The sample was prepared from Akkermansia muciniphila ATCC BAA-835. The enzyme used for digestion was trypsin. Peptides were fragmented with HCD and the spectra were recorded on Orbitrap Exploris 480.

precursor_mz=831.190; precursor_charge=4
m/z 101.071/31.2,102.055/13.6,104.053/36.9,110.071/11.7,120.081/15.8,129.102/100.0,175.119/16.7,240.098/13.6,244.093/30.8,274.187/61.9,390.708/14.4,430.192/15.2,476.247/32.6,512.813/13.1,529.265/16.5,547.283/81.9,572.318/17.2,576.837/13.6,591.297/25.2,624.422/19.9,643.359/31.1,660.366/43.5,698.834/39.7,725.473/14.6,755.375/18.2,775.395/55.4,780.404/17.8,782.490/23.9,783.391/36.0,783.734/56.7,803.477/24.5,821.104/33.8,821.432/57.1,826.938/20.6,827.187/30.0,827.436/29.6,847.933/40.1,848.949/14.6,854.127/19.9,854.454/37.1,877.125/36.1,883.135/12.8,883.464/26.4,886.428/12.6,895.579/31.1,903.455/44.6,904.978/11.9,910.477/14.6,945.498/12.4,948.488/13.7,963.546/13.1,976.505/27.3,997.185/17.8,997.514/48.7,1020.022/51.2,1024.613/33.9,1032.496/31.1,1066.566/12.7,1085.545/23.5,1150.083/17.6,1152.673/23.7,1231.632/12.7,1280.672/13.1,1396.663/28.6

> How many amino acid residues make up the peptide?
The peptide has 30 residues.

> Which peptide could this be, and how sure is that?
#1 IRQILTGLEQMSGSIGKLPQDFEHAVNSPR [99%]

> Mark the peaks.
Imm-Q at 101.071; Imm-E at 102.055; Imm-M at 104.053; Imm-H at 110.071; Imm-F at 120.081; y1 at 175.119; y7^2 at 390.708; b9^2 at 512.813; y5 at 572.318; b10^2 at 576.837; b5 at 624.422; y6 at 643.359; y12^2 at 698.834; b6 at 725.473; y13^2 at 755.375; y7 at 780.404; b7 at 782.490; prec-17^4 at 826.938; prec-17^4 iso1 at 827.187; prec-17^4 iso2 at 827.436; y15^2 at 847.933; b8 at 895.579; b18^2 at 963.546; y18^2 at 976.505; y19^2 at 1020.022; b9 at 1024.613; y20^2 at 1085.545; b10 at 1152.673; y12 at 1396.663
Likely also present: SDKPGSIITEDLKLHDHLGYQLVSVQDMEQDIASDVR (5+, m/z 831.22): y2 at 274.187; y4 at 476.247; y5 at 547.283; y6 at 660.366; y7 at 775.395; y8 at 903.455; y9 at 1032.496